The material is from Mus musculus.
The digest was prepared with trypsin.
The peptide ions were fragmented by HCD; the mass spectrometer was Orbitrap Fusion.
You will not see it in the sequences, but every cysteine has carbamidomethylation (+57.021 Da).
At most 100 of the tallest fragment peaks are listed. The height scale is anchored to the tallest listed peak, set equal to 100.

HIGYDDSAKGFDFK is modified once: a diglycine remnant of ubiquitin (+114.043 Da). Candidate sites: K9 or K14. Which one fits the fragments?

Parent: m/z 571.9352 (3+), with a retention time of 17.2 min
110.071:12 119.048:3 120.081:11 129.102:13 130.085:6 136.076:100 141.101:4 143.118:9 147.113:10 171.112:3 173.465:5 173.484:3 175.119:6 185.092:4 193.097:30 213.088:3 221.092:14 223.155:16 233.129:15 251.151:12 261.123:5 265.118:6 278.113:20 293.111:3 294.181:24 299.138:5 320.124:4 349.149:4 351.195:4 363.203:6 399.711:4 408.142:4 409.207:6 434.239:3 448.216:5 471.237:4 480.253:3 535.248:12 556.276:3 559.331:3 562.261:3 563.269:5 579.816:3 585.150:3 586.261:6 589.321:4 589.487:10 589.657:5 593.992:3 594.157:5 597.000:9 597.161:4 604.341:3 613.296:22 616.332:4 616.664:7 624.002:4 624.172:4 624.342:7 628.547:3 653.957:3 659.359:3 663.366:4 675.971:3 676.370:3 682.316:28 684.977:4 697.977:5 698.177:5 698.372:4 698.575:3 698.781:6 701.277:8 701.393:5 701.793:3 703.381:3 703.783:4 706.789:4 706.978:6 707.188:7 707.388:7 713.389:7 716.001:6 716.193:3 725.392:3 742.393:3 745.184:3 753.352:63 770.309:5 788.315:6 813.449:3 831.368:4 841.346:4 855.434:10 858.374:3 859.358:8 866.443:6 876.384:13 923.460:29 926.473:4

The site is K9, and the peptide is written HIGYDDSAK(gg)GFDFK. Looking at y1 at 147.113, y2 at 294.181 and y5 at 613.296, the match is with K9, not with K14.

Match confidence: secure
Explained peaks: 110.071 = H immonium, 120.081 = F immonium, 129.102 = y1-H2O, 130.085 = y1-NH3, 136.076 = Y immonium, 147.113 = y1, 223.155 = a2, 251.151 = b2, 294.181 = y2, 320.124 = int(GFD), 409.207 = y3, 471.237 = b4, 556.276 = y4, 562.261 = int(K(gg)GFD), 586.261 = b5, 613.296 = y5, 770.309 = b7-H2O, 788.315 = b7, 831.368 = a8, 841.346 = b8-H2O, 855.434 = y6, 859.358 = b8, 926.473 = y7